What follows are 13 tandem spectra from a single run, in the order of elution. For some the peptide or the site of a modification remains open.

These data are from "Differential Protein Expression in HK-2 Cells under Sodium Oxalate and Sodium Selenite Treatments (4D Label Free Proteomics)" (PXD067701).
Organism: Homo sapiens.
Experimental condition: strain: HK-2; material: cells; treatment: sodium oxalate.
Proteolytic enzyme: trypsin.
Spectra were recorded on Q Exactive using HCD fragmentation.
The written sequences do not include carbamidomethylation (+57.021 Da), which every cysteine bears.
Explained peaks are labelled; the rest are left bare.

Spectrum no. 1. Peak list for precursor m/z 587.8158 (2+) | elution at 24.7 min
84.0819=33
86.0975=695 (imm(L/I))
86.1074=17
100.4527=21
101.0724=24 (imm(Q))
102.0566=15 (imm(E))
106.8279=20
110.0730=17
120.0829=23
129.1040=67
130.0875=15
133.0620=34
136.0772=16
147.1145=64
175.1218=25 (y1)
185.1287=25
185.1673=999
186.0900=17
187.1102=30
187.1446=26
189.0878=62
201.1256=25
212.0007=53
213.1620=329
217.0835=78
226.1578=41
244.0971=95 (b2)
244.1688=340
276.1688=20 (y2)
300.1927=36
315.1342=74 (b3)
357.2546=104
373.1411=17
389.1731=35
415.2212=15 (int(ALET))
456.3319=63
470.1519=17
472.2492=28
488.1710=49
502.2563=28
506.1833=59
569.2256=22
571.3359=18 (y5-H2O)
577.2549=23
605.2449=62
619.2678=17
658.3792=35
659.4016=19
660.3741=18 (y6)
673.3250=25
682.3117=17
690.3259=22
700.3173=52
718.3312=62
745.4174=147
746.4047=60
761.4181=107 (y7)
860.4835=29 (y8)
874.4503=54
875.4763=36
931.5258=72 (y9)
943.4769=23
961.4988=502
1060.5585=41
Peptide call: DQAVTAALETR (0.45)

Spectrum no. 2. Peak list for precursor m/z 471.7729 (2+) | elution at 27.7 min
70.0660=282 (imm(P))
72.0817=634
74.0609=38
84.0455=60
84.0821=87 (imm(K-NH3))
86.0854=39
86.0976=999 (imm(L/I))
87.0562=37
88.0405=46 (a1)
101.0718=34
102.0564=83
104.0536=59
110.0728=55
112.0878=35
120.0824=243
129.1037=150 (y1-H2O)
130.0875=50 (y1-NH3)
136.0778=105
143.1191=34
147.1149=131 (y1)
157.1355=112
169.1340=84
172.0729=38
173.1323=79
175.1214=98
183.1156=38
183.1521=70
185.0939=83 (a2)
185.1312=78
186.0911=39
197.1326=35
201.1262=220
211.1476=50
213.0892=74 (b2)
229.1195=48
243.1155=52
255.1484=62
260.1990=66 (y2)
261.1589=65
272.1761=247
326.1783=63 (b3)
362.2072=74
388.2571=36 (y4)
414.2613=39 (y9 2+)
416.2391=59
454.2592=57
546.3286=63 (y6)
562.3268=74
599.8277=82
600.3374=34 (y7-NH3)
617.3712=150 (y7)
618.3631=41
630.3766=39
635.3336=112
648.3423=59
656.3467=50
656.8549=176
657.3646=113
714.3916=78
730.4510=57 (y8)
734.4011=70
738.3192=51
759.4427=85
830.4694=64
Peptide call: DPLASAAGLK (0.90)
Modifications: none; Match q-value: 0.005; Protein match: DnaJ homolog subfamily B member 6 (DNAJB6, O75190)

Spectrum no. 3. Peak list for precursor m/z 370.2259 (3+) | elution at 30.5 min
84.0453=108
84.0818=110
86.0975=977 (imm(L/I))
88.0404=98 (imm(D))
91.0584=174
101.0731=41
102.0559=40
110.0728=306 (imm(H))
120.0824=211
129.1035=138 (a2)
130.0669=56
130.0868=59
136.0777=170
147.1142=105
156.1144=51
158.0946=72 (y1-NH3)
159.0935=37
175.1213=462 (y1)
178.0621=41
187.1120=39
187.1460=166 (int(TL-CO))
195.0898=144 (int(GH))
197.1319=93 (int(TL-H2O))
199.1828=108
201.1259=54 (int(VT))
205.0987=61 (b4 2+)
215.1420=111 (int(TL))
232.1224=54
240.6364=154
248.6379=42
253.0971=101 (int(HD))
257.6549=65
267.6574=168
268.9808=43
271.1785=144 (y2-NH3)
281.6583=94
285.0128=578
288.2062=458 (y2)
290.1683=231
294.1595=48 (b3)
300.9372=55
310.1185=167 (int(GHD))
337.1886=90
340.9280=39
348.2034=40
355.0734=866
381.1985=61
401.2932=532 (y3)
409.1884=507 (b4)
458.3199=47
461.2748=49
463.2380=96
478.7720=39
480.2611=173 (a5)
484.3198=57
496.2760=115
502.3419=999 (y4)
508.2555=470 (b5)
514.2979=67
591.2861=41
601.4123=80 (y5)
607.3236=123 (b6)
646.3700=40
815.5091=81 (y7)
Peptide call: VGHDVVTLLR (0.99)
Modifications: none; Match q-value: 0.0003; Protein match: Hexokinase-1 (HK1, P19367)

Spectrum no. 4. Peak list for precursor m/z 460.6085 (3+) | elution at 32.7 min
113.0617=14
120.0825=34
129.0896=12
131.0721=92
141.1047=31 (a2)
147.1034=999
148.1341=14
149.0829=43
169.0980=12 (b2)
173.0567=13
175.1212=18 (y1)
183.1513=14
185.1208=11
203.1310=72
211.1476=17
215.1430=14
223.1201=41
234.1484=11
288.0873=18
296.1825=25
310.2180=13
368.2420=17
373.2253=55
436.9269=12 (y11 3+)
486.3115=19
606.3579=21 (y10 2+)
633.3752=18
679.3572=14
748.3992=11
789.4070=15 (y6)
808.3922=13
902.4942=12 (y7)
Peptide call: APPLVIKEDELR (0.65)

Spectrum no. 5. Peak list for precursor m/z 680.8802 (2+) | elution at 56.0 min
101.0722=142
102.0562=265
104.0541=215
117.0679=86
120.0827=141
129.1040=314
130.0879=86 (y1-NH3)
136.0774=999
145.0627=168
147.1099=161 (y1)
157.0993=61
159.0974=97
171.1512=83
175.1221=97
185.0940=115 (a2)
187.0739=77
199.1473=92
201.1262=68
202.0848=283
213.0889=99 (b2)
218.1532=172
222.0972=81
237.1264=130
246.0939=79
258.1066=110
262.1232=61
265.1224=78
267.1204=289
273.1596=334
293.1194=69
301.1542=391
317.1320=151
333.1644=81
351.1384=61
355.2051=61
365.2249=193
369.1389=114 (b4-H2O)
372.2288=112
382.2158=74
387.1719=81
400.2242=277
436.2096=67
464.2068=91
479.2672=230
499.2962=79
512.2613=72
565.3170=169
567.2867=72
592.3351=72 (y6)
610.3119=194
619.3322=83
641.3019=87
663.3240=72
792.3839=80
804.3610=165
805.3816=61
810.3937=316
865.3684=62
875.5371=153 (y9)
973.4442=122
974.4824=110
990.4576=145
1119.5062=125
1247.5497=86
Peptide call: DPSSVALVTLGSSK (0.50); alternatively TRQIDKIQCAK (0.10)

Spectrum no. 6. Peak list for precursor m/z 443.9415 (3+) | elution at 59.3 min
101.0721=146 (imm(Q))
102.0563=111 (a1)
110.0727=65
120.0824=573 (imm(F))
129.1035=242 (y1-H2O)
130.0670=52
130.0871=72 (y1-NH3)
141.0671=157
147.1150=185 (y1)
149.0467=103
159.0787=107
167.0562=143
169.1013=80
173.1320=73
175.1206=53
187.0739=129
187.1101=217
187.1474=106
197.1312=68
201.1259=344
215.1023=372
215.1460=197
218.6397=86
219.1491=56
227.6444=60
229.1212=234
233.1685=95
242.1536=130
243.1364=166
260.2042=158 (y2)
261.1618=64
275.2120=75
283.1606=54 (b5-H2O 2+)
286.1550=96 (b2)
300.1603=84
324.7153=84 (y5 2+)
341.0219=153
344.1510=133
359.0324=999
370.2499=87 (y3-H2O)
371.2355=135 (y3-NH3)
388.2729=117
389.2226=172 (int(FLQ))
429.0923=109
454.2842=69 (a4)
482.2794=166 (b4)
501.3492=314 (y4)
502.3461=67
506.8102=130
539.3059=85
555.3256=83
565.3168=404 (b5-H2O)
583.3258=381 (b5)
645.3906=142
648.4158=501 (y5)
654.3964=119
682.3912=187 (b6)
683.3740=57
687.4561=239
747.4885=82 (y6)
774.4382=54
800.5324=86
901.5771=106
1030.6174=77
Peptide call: ERPVTVFLQLK (0.99)
Modifications: none; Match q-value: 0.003; Protein match: Nuclear factor NF-kappa-B p100 subunit (NFKB2, Q00653)

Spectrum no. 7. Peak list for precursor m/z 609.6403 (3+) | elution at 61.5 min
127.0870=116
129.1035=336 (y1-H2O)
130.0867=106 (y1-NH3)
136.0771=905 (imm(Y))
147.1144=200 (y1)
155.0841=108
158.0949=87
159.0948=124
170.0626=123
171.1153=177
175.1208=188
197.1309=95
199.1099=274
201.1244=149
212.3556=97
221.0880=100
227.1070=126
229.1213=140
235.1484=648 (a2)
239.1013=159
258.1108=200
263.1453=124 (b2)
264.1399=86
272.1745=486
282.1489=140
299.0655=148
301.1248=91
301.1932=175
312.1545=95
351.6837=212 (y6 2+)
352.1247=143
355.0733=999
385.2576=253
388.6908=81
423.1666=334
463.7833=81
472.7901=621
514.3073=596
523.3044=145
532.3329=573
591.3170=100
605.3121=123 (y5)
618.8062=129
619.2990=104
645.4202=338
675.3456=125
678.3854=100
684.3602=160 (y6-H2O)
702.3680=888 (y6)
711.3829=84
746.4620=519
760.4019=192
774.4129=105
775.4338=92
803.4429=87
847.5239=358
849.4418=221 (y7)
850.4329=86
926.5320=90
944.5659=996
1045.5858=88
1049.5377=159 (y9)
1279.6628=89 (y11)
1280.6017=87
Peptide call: YVGPMTESLFPGYHTK (0.90)
Modifications: none; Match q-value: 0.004; Protein match: Multifunctional procollagen lysine hydroxylase and glycosyltransferase LH3 (PLOD3, O60568)

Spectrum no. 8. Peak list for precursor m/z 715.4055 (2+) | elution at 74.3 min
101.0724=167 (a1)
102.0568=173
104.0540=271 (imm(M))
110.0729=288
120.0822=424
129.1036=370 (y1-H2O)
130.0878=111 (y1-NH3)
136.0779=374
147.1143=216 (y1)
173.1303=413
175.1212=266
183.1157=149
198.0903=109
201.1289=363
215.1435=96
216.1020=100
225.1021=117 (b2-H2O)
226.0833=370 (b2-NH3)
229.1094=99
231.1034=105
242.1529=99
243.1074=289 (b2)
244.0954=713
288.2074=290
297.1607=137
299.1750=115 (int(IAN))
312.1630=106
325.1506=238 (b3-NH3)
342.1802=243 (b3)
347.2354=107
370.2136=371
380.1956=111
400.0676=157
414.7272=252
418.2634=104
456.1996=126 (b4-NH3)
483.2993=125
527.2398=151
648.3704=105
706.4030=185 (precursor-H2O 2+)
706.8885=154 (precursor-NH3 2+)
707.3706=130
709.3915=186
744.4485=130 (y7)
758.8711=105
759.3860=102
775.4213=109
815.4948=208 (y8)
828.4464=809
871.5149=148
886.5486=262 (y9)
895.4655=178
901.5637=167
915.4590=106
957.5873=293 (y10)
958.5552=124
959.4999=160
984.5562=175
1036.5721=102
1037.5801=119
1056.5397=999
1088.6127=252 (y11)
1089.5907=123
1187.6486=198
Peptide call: QNVMAAASIANIVK (0.99)
Modifications: none; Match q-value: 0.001; Protein match: T-complex protein 1 subunit alpha (TCP1, P17987)

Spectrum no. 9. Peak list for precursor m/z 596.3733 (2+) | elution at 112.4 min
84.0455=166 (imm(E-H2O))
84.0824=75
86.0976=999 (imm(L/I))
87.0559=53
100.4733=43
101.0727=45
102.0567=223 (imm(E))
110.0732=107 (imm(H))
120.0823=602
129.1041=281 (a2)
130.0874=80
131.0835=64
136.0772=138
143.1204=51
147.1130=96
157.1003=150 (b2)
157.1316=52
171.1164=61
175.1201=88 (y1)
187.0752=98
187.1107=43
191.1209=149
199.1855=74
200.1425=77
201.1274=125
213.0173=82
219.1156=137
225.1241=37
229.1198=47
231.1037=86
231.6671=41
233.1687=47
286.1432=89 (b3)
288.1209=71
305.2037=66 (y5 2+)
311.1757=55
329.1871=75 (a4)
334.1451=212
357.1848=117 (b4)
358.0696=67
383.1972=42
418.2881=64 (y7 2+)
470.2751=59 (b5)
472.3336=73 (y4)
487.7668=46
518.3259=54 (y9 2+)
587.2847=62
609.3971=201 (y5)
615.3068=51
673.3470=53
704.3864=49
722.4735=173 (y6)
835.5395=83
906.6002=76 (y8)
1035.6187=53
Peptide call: GVEALIHAILR (0.95)
Modifications: none; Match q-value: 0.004; Protein match: Junction plakoglobin (JUP, P14923)

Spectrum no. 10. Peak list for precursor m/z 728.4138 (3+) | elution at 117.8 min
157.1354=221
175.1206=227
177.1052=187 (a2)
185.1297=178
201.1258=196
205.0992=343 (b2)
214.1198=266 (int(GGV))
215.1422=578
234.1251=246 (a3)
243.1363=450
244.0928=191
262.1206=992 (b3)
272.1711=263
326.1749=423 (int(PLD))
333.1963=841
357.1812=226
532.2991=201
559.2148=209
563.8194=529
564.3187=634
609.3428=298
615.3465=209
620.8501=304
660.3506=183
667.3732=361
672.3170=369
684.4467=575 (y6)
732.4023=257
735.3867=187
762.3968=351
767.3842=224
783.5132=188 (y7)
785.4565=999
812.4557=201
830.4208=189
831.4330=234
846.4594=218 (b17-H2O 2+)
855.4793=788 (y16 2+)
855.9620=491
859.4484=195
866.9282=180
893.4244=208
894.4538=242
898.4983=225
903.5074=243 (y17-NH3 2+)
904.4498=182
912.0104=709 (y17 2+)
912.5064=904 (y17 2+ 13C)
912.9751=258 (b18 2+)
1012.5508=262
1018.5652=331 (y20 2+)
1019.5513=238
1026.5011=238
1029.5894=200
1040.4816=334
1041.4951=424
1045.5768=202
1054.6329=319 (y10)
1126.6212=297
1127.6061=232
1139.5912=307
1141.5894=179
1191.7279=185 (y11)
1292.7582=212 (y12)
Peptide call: FGGVLSCGLTHTAVVPLDLVK (0.85)
Modifications: only the fixed ones; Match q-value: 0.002; Protein match: Isoform B of Solute carrier family 25 member 3 (SLC25A3, Q00325-2)

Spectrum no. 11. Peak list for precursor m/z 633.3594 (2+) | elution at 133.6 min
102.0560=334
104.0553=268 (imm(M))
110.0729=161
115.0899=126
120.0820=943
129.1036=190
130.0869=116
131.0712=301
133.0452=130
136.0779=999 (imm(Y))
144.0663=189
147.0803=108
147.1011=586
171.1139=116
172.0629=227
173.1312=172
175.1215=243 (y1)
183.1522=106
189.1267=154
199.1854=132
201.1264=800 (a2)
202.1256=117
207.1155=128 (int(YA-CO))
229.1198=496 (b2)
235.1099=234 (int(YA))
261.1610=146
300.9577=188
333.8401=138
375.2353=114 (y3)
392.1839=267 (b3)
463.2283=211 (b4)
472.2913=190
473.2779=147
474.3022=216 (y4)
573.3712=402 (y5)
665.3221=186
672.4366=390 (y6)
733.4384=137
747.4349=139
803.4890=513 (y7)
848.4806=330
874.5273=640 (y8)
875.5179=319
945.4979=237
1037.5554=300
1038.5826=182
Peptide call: DLYAMVVVLSR (0.99)
Modifications: none; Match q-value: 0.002; Protein match: Very long-chain specific acyl-CoA dehydrogenase, mitochondrial (ACADVL, P49748)

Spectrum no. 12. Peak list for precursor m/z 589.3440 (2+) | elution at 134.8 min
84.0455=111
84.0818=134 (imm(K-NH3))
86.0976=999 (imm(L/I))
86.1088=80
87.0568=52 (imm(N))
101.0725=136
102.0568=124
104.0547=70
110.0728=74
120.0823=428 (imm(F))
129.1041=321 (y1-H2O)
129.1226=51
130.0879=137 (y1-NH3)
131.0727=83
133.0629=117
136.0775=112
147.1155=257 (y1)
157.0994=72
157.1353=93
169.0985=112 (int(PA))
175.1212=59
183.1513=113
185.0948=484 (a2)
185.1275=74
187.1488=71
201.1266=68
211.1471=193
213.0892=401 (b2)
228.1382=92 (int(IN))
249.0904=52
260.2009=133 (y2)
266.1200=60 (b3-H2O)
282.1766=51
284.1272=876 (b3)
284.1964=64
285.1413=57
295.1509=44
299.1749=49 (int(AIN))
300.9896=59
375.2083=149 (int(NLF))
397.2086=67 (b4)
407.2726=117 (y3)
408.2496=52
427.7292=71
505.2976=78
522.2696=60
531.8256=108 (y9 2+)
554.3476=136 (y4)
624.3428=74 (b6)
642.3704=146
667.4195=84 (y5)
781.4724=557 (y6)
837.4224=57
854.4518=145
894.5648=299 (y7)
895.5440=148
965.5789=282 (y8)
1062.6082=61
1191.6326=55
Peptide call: DPAINLFFLK (0.99)
Modifications: none; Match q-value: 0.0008; Protein match: Pre-mRNA-splicing regulator WTAP (WTAP, Q15007)

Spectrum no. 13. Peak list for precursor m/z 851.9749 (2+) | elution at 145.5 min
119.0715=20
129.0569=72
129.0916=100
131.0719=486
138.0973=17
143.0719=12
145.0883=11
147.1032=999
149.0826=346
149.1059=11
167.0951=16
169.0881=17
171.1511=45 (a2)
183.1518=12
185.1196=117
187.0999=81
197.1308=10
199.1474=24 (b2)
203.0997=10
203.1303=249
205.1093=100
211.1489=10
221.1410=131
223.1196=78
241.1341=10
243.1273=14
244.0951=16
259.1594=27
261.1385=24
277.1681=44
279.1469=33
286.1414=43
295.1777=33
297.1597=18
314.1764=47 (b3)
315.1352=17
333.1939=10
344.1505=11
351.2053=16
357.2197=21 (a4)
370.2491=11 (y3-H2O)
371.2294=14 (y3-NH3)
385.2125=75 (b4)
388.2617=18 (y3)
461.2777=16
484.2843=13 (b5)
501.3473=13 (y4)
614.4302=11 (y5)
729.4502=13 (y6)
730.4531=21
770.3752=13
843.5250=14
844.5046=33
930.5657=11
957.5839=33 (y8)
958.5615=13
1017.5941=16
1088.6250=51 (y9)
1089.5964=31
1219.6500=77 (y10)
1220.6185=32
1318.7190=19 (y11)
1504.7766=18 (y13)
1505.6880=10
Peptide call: VVDAVMMLDDLLQLK (0.90)
Modifications: none; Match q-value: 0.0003; Protein match: T-complex protein 1 subunit eta (CCT7, Q99832)